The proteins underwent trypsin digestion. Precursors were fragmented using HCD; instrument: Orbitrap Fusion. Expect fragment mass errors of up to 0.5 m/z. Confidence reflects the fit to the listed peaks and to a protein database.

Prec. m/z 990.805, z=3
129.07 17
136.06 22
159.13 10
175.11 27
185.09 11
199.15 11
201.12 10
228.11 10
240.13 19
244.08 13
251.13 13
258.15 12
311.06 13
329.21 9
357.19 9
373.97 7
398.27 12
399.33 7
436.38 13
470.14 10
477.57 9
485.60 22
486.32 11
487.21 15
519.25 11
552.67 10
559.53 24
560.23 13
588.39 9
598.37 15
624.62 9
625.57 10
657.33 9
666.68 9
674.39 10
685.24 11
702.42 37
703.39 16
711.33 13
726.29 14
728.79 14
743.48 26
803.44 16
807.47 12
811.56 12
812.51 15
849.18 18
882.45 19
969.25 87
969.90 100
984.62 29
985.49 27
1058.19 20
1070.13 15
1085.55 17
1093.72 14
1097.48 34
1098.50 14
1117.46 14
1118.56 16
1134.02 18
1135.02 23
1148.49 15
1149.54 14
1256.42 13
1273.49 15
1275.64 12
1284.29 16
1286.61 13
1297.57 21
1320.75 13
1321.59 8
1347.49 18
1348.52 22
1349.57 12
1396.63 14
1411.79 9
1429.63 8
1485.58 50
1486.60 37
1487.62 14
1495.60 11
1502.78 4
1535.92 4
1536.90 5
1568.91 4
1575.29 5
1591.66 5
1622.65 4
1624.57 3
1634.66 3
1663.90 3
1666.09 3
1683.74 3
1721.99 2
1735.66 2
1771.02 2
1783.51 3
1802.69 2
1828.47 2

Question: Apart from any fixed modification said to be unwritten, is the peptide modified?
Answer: Yes, as follows: acetylation on the N-terminus.

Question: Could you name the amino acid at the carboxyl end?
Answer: That is arginine (R).

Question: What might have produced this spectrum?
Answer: [Acetyl]-MRHYEIVFMVHPDQSEQVPGMIER
Reliability: 98%

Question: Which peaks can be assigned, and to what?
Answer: Y immonium 136.06; y1 175.11; b7²⁺ 486.32; y6-NH3 685.24; y6 702.42; y6+i 703.39; y13²⁺ or b11²⁺ 743.48; b13²⁺ 849.18; y9 1058.19; b17²⁺ 1085.55; y19-H2O²⁺ 1097.48; b8 1118.56; b18²⁺ 1135.02; y11-NH3 1256.42; y11 1273.49; b10 1348.52; b10+i 1349.57; y13 or b11 1485.58; y14 1622.65

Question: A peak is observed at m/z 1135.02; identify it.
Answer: m/z 1135.02 corresponds to b18²⁺, i.e. the first 18 residues (MRHYEIVFMVHPDQSEQV), charge 2+.